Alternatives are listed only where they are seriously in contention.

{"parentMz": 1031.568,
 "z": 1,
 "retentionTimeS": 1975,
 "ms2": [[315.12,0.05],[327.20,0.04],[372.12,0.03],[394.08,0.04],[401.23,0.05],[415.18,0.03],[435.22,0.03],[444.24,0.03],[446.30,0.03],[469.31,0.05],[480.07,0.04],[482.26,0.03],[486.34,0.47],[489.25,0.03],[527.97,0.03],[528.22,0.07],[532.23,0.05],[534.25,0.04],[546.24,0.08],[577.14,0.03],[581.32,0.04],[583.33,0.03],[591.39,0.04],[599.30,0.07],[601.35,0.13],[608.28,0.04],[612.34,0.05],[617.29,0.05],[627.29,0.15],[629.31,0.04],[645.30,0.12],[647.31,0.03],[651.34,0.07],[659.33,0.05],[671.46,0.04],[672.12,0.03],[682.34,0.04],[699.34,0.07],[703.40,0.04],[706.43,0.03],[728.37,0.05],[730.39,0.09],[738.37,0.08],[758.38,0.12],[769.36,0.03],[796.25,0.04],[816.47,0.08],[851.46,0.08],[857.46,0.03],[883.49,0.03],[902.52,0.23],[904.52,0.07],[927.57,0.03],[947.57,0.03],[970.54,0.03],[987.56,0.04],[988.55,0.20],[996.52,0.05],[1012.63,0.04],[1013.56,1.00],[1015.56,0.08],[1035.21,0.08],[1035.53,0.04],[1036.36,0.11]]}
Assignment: ESITDVLVR (firm)
PTMs: none
Formula: C44H78N12O16
Theoretical neutral mass: 1030.5659 Da
Intensity explained: 50%
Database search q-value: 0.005
Protein's organism: Homo sapiens
Neutral mass: 1030.561 Da
Residues the ladder does not order: S2-T4
Marked peaks:
486.34	y(4)
601.35	y(5)
902.52	y(8)
546.24	b(5)
645.30	b(6)
758.38	b(7)
857.46	b(8)
469.31	y(4)-NH3
583.33	y(5)-H2O
528.22	b(5)-H2O
627.29	b(6)-H2O
730.39	a(7)
1013.56	p-H2O

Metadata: The sample originates from Homo sapiens. Conditions of this sample: material: pleural effusion cells; clinical group: epithelioid malignant pleural mesothelioma; extract: HLA class I peptides (W6/32 immunoprecipitation). Prep note: protease digestion skipped. Note that the instrument was Bruker Daltonics timsTOF series.